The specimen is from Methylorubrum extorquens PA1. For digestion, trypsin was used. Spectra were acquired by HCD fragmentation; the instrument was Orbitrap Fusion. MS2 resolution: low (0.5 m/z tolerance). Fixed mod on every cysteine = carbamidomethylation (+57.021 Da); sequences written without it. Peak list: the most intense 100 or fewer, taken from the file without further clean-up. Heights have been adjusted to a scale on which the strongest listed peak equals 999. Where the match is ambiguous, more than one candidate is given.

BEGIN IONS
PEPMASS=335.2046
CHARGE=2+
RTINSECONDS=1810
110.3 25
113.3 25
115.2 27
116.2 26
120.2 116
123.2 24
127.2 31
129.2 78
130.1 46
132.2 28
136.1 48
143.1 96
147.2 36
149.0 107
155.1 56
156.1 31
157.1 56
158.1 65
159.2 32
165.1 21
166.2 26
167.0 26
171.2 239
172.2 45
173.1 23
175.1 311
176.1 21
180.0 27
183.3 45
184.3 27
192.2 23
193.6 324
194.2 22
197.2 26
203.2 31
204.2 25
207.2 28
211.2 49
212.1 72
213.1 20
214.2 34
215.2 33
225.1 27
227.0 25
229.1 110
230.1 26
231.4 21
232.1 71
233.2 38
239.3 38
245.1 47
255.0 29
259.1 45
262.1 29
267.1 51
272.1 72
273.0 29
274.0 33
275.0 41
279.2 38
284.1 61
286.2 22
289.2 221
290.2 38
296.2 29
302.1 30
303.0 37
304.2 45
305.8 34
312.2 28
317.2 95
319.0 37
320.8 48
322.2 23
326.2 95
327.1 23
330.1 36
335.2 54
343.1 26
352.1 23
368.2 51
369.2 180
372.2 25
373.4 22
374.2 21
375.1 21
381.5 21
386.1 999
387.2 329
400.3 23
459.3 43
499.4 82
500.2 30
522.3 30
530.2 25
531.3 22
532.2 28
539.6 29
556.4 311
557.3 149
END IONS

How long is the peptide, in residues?
Peptide length = 7 residues.

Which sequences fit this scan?
IGLPGGR (confident, 98%)

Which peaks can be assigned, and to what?
y4	386.1
y4 13C	387.2
y4²⁺	193.6
y1	175.1
y6	556.4
b2	171.2
y3	289.2
y4-NH3	369.2
y6 13C	557.3
a2	143.1
precursor-H2O²⁺	326.2
y5	499.4
y2	232.1
y5 13C	500.2

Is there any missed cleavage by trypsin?
None present.

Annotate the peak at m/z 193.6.
The m/z 193.6 peak is y4²⁺, meaning the last 4 residues (PGGR), charge 2+.

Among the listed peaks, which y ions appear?
y1, y2, y3, y4, y5 and y6.